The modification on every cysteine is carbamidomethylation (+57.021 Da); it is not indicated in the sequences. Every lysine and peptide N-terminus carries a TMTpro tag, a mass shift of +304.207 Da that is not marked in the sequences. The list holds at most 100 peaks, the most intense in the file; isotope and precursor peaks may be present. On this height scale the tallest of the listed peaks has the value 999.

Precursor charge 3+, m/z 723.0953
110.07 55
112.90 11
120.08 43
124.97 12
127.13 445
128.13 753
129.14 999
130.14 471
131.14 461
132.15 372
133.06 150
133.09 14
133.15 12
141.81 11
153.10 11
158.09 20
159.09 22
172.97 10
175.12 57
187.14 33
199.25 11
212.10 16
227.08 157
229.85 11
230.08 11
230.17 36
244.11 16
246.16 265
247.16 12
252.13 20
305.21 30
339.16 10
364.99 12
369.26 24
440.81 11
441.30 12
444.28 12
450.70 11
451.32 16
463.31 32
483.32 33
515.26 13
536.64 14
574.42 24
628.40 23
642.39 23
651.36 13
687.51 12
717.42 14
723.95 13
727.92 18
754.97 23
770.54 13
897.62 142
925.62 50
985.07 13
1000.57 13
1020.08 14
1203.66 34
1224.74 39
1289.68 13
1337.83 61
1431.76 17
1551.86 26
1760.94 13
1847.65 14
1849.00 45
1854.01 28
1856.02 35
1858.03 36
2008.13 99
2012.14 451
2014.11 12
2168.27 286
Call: KVETTGLLGWIDAR [high, 99%]
Elemental formula: C86[13C]14H165N21[15N]4O27
Monoisotopic mass: 2166.2658 Da
Error: -0.8 ppm
Matched intensity: 64%
Bond coverage: 6 of 13
Neutral mass: 2166.264 Da
Residues the ladder does not order: V2-E3, T4-G6, L8-D12
Peaks accounted for: tag reporter = 127.13, tag reporter = 128.13, tag reporter = 129.14, tag reporter = 130.14, tag reporter = 131.14, tag reporter = 132.15, tag reporter = 133.15, y1-NH3+ = 158.09, W immonium = 159.09, y1+ = 175.12, y2+ = 246.16, y2+ isotope = 247.16, whole tag = 305.21, b1++ = 369.26, b3++ = 483.32, prec-NH3+++ = 717.42, b6+ = 1224.74, b7+ = 1337.83

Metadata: Proteins were subjected to digestion with trypsin. Data acquired on Orbitrap Exploris 480. Charge deconvolution was applied to those fragments whose charge was readable.